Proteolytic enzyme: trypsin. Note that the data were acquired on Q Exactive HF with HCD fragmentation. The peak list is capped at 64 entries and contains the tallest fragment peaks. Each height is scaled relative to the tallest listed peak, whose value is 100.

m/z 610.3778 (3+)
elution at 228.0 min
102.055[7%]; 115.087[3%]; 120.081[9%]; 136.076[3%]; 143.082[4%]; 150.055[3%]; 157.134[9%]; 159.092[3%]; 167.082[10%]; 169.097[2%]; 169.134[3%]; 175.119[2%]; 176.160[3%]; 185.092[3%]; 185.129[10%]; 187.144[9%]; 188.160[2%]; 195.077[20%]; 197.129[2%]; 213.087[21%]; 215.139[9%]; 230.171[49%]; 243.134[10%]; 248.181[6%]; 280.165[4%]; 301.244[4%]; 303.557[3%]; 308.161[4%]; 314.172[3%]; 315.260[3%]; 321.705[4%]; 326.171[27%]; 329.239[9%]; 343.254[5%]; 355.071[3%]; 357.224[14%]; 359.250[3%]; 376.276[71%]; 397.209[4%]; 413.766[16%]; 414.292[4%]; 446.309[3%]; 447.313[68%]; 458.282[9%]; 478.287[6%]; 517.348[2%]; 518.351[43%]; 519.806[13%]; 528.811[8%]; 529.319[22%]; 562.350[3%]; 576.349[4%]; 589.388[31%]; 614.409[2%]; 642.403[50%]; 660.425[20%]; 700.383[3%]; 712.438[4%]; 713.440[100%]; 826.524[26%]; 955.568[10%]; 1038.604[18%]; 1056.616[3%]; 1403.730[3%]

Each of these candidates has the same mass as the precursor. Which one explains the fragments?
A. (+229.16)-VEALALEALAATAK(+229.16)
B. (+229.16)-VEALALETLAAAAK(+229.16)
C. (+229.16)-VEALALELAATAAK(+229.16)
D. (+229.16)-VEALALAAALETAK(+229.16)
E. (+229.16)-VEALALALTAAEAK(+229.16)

Chosen: B ((+229.16)-VEALALETLAAAAK(+229.16)).

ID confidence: high, 99%
Peak identities: 376.28 -> y1 +K(+229.16), 447.31 -> y2 +A, 518.35 -> y3 +A, 589.39 -> y4 +A, 660.43 -> y5 +A, 329.24 -> b1 +(+229.16)-V, 458.28 -> b2 +E, 529.32 -> b3 +A, 642.40 -> b4 +L, 713.44 -> b5 +A, 826.52 -> b6 +L, 955.57 -> b7 +E, 1056.62 -> b8 +T, 359.25 -> y1-NH3, 1038.60 -> b8-H2O, 301.24 -> a1, 614.41 -> a4, 115.09 -> int AA-CO, 143.08 -> int AA, 157.13 -> int AL-CO, 185.13 -> int AL, 187.14 -> int TL-CO, 197.13 -> int TL-H2O, 215.14 -> int TL, 243.13 -> int LE, 314.17 -> int EAL, 102.06 -> immonium E, 230.17 -> intact tag